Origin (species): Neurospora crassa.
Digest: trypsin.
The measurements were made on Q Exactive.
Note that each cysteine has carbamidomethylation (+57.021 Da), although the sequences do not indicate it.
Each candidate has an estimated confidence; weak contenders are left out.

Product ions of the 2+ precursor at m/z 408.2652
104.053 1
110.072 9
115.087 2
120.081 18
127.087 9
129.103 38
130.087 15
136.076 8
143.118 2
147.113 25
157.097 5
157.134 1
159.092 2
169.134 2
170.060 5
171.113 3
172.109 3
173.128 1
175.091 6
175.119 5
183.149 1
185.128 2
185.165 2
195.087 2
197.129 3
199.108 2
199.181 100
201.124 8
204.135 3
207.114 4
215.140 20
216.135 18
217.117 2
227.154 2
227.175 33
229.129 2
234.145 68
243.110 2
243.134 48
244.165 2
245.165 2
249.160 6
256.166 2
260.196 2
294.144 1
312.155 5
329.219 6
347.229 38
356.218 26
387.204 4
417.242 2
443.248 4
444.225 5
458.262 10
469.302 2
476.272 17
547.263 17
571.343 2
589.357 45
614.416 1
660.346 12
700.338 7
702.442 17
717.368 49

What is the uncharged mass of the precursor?
Using (m/z − 1.00728) × 2, the mass is 814.516 Da.

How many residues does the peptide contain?
7 residues in total.

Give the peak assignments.
y1 +K 147.113; y2 +S 234.145; y3 +I 347.229; y4 +E 476.272; y5 +L 589.357; y6 +L 702.442; b2 +LL 227.175; b4 +LE 469.302; y1-H2O 129.103; y1-NH3 130.087; y2-H2O 216.135; y2-NH3 217.117; y3-H2O 329.219; y4-H2O 458.262; y5-H2O 571.343; a2 199.181; int IS-CO 173.128; int IS 201.124; int LE-CO 215.140; int LE 243.134; int LLE 356.218; int LEIS 443.248

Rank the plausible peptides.
LLLEISK
Confidence in the match: 99%

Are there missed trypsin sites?
It has none.

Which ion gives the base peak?
That peak, m/z 199.181, is a2: the first 2 residues (LL), charge 1+, minus CO.

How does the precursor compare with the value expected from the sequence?
Theoretical m/z = 408.2655, thus error = -0.7 ppm.

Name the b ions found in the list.
b2 and b4.